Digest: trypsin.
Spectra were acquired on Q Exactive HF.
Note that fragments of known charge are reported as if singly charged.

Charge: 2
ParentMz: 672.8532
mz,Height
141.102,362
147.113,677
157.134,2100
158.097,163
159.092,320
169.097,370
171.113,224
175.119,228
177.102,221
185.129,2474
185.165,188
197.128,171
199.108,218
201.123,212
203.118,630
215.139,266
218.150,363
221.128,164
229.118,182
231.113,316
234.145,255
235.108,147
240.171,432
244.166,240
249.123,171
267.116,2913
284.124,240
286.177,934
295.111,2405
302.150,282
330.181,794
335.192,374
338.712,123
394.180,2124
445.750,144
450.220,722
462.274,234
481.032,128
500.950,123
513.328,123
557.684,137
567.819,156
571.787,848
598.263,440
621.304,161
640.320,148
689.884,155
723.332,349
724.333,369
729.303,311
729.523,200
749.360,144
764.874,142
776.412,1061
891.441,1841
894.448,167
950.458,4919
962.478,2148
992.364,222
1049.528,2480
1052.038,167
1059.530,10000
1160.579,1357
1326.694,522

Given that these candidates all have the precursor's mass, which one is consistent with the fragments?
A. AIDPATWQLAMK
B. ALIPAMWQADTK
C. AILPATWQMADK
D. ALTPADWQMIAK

Option D: ALTPADWQMIAK.

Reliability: near certain, 99%
Ions assigned: 141.102 = internal-PA-CO; 147.113 = y1; 157.134 = a2; 159.092 = Imm-W; 169.097 = internal-PA; 171.113 = internal-TP-CO; 185.129 = b2; 197.128 = internal-LT-H2O; 199.108 = internal-TP; 201.123 = y2-NH3; 215.139 = internal-LT; 218.150 = y2; 284.124 = internal-PAD; 286.177 = b3; 462.274 = y4; 571.787 = y10-H2O 2+; 598.263 = internal-PADWQ; 729.303 = internal-PADWQM; 776.412 = y6; 891.441 = y7; 962.478 = y8; 1059.530 = y9; 1160.579 = y10